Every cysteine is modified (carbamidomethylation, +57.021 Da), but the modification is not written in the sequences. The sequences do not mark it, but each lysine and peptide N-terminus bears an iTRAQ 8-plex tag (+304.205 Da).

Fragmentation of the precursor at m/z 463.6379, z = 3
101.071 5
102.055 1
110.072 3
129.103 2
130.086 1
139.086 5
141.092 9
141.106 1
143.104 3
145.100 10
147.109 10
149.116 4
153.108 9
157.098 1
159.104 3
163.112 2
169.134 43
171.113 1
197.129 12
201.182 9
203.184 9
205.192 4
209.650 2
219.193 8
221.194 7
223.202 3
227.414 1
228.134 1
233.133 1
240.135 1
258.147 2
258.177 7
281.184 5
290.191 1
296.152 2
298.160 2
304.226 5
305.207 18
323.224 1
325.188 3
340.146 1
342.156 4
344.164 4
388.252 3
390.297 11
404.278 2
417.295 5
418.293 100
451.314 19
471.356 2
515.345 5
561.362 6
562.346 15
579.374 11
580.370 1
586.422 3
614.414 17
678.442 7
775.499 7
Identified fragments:
y1: 451.314
y2: 579.374
y2²⁺: 290.191
y3: 678.442
y4: 775.499
y4²⁺: 388.252
b1: 418.293
b2: 515.345
b3: 614.414
y2-H2O: 561.362
y2-NH3: 562.346
a1: 390.297
a3: 586.422
int PV-CO: 169.134
int PV: 197.129
int VQ: 228.134
int PVQ: 325.188
immonium Q: 101.071
Candidate sequences:
#1 IPVPVQK (prob. 99%)
Mods: only the fixed ones
Elemental formula: C51[13C]14H113N15[15N]2O15
Calculated mass: 1387.9012 Da
Explained intensity: 61%
Bond coverage: 6 of 6
Measured neutral mass: 1387.892 Da

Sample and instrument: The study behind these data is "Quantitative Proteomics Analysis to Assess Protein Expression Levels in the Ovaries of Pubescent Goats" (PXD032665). Sample origin: Capra hircus. Sample details: strain: Anhui white goat; material: ovary; itraq mix: prepubertal and pubertal ovaries. enzyme=trypsin. MS instrument: Q Exactive HF.